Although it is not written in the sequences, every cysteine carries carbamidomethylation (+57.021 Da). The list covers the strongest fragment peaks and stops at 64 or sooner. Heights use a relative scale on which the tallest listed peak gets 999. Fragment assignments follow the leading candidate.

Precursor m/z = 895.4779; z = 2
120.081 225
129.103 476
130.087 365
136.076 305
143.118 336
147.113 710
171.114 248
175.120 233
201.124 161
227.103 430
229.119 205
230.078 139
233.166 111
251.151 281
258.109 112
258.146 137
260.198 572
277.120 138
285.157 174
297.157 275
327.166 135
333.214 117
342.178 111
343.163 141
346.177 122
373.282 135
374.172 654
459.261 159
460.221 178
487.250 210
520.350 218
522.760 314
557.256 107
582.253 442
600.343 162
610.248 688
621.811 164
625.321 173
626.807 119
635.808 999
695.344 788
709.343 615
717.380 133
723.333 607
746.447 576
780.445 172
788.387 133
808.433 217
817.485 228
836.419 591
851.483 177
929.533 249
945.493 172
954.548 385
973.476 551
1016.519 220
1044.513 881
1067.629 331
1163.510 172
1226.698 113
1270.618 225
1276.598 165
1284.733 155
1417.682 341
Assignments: 120.081: imm. F; 129.103: y1-18; 130.087: y1-17; 147.113: y1; 201.124: a2; 227.103: internal PE; 229.119: b2; 251.151: internal HL; 260.198: y2; 277.120: internal EF; 373.282: y3; 374.172: internal PEF; 520.350: y4; 522.760: b9(2+); 582.253: a5; 600.343: internal PEFII; 610.248: b5; 626.807: b11-18(2+); 635.808: b11(2+); 709.343: b12(2+); 723.333: b6; 746.447: y6; 817.485: y7; 836.419: b7; 954.548: y8; 973.476: b8; 1016.519: a9; 1044.513: b9; 1067.629: y9; 1270.618: b11; 1417.682: b12
Proposed sequence: LN(+0.98)EDHLLHAPEFIIK
Confidence in the match: near certain, 99%
Modified residues: deamidation on N2; Elemental formula: C83H128N20O24; Explained intensity: 67%; Protein's organism: Homo sapiens; Residues the ladder does not order: L1-N2, E3-H5, P10-E11

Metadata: Source species: Homo sapiens. Sample details: clinical group: histologically normal; time: adult; material: heart; extract: basic reversed-phase peptide fractionation; method: basic reversed-phase fractionation, LTQ Orbitrap Elite; fraction: 11. Protein digestion was performed with trypsin. Fragmentation | HCD.